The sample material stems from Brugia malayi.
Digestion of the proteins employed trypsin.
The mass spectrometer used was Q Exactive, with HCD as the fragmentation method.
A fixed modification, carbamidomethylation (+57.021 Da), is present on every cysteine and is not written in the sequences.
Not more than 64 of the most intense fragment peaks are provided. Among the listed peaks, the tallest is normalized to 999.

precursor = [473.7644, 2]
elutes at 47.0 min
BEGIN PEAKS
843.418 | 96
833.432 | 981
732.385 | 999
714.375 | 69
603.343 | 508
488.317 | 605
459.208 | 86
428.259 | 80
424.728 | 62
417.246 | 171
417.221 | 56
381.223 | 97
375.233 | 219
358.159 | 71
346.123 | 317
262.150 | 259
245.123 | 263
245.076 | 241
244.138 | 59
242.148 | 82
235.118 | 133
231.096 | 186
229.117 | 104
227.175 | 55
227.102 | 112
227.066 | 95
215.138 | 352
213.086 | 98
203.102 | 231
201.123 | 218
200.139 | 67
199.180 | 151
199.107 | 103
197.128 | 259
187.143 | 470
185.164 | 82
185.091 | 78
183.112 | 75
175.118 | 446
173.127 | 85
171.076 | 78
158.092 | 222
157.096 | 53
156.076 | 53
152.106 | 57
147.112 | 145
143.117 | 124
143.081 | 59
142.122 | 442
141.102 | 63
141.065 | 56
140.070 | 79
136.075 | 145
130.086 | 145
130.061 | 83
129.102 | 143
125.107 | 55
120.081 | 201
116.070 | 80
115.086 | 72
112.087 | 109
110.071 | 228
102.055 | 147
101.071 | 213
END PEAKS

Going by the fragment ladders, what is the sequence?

Precursor (2+) at m/z 473.7644: neutral mass 945.514 Da.

y series, read from the C-terminus, starting from water plus a proton (19.018):
y1 175.118: +156.100 = R
y2 262.150: +87.032 = S
y3 375.233: +113.083 = L/I
y4 488.317: +113.084 = L/I
y5 603.343: +115.026 = D
y6 732.385: +129.042 = E
y7 833.432: +101.047 = T
From: last y ion; to: whole peptide (MH+); difference: 113.09 = L/I

b series, N-terminal end first, starting from the mass of a proton (1.007):
b2 215.138: +214.131 = tentatively L/I + T, order unknown
b4 459.208: +244.070 = tentatively D + E, or M(+15.99) + P, order unknown

So the match is ITEDLISR, and its mass works out to 945.513 Da. The steps do not tell L from I, so the letters chosen there are not shown by the ladders.

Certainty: good
Fragment ions:
102.055 immonium E
112.087 immonium R-NH3
158.092 y1-NH3
173.127 internal IS-CO
175.118 y1
183.112 internal IS-H2O
187.143 a2
197.128 b2-H2O
199.180 internal LI-CO
201.123 internal IS
203.102 internal TE-CO
213.086 internal TE-H2O
215.138 b2
227.066 internal ED-H2O
227.175 internal LI
229.117 internal DL
231.096 internal TE
244.138 y2-H2O
245.076 internal ED
245.123 y2-NH3
262.150 y2
346.123 internal TED
358.159 internal EDL
375.233 y3
417.221 y7++
459.208 b4
488.317 y4
603.343 y5
714.375 y6-H2O
732.385 y6
833.432 y7